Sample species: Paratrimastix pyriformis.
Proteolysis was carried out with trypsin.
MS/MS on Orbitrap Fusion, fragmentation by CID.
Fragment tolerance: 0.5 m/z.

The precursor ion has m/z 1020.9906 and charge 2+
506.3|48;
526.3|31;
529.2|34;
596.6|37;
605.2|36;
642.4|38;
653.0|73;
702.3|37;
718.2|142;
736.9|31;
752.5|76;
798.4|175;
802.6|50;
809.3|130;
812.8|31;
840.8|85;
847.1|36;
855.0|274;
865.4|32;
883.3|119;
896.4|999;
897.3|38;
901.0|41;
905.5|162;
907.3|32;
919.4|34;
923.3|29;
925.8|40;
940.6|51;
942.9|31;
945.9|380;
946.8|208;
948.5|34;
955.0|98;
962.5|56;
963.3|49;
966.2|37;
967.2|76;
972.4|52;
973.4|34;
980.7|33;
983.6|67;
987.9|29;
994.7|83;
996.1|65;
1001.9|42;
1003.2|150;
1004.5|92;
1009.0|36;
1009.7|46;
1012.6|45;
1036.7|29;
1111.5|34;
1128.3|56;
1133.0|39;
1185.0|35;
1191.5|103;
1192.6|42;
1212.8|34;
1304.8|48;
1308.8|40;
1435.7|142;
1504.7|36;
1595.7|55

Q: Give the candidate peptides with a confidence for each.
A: [+229.1629]-FYLGHDNDIMC[+57.0215]LTVN
Conf.: 0.99

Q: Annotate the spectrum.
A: 718.2 b10++ | 798.4 b11++ | 855.0 b12++ | 896.4 b13-H2O++ | 905.5 b13++ | 945.9 b14-H2O++ | 948.5 y8-NH3 | 955.0 b14++ | 962.5 b6 | 1191.5 b8 | 1192.6 b8 iso1 | 1304.8 b9 | 1435.7 b10 | 1595.7 b11

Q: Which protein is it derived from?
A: 77 kDa echinoderm microtubule-associated protein (PAPYR_3191, A0ABQ8UN01), residues 117 to 131.